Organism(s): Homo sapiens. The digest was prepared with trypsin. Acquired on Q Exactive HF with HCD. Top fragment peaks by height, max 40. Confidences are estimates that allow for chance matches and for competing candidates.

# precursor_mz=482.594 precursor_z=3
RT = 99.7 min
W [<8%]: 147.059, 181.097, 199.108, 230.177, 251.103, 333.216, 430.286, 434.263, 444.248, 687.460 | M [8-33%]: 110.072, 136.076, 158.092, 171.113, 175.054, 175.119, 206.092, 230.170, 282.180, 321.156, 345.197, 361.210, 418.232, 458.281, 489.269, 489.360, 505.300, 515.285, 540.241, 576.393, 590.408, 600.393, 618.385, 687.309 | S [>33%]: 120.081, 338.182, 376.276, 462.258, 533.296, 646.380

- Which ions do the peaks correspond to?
  120.081: imm F
338.182: y2
533.296: b3
462.258: b2
646.380: b4
230.170: whole tag
175.119: y1
136.076: imm Y
505.300: a3
687.309: y5
361.210: b1
321.156: y2-NH3
618.385: a4
540.241: y4
158.092: y1-NH3
515.285: b3-H2O
444.248: b2-H2O
434.263: a2
333.216: a1

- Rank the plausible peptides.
  (+229.16)-MTAIIFSDYR
Estimated confidence: 99%

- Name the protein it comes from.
  Golgi apparatus protein 1 (GLG1, Q92896), residues 223 to 232.

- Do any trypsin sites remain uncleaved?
  It has none.

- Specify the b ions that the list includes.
  b1, b2, b3 and b4.

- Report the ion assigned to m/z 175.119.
  Ion: y1. m/z: 175.119. Corresponds to the last residue (R), charge 1+.